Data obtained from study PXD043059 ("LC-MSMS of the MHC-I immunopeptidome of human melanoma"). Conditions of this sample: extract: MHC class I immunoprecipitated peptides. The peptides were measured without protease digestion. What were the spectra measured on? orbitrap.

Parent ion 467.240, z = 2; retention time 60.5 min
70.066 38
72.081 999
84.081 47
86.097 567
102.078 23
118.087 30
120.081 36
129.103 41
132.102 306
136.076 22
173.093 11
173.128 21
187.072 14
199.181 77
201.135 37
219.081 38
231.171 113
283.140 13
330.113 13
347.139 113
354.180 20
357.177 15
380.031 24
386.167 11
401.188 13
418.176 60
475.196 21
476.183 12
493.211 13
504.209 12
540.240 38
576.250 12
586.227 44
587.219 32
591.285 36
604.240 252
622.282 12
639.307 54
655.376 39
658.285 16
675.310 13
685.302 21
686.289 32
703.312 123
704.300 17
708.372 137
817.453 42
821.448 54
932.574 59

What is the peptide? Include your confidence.
M[Oxidation]AQAGEVVL (0.99)

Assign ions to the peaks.
imm. V = 72.081 | imm. L/I = 86.097 | y1+ = 132.102 | int. GE = 187.072 | b2+ = 219.081 | y2+ = 231.171 | b3-CH4SO+ = 283.140 | b3-NH3+ = 330.113 | b3+ = 347.139 | b4-CH4SO+ = 354.180 | int. AGEV = 357.177 | int. QAGE = 386.167 | b4+ = 418.176 | b5+ = 475.196 | b6-CH4SO+ = 540.240 | a6+ = 576.250 | b6-H2O+ = 586.227 | b6-NH3+ = 587.219 | b6+ = 604.240 | b7-CH4SO+ = 639.307 | a7+ = 675.310 | b7-H2O+ = 685.302 | b7-NH3+ = 686.289 | b7+ = 703.312

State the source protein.
Copper-transporting ATPase 1 (ATP7A, Q04656), residues 165 to 173.

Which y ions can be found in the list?
y1 and y2.

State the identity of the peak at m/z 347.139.
m/z: 347.139 | Ion: b3+ | Description: the first 3 residues (MAQ), charge 1+

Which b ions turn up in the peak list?
b2, b3, b4, b5, b6 and b7.